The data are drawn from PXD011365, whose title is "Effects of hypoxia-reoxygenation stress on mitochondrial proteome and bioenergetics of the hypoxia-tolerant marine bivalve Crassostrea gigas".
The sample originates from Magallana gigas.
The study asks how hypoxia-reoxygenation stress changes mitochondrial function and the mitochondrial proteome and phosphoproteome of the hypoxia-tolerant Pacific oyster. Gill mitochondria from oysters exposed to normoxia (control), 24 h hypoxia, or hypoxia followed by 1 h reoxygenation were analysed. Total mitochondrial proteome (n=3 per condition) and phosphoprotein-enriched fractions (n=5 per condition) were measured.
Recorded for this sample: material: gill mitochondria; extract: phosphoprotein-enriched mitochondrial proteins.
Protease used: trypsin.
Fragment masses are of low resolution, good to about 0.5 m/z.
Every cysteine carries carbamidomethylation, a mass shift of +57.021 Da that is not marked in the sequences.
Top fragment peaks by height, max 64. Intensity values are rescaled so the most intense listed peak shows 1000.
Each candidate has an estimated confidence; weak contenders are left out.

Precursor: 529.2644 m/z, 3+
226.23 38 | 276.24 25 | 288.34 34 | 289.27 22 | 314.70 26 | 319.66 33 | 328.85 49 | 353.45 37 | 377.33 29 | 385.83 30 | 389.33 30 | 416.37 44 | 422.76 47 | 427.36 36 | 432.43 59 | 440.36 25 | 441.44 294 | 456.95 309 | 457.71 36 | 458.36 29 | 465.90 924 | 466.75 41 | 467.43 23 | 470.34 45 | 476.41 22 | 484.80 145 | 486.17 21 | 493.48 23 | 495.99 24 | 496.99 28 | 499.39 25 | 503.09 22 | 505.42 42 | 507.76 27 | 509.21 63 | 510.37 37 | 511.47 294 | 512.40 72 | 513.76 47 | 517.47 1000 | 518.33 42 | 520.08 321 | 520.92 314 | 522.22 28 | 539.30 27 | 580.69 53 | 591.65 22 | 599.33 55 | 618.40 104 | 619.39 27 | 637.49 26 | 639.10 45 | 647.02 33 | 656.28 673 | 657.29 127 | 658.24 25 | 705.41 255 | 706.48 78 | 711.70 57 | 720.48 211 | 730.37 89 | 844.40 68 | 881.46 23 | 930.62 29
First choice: RPEGSEPQSTQLEK (very high)
Modifications: none; Chemical formula: C65H108N20O26; Calculated mass: 1584.7744 Da; Precursor mass error: -1.9 ppm; Cleavages seen: 8 of 13; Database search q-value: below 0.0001; Measured neutral mass: 1584.771 Da; Order taken from the database: R1-G4, S5-E6, P7-Q8
Labelled peaks:
m/z 226.23: a2+
m/z 276.24: y2+
m/z 389.33: y3+
m/z 440.36: b4+
m/z 441.44: b8++
m/z 456.95: y8-H2O++
m/z 465.90: y8++
m/z 484.80: b9++
m/z 517.47: y4+
m/z 518.33: y4+ iso1
m/z 618.40: y5+
m/z 619.39: y5+ iso1
m/z 656.28: b6+ or b12++
m/z 705.41: y6+
m/z 706.48: y6+ iso1
m/z 720.48: b13++
m/z 881.46: b8+
m/z 930.62: y8+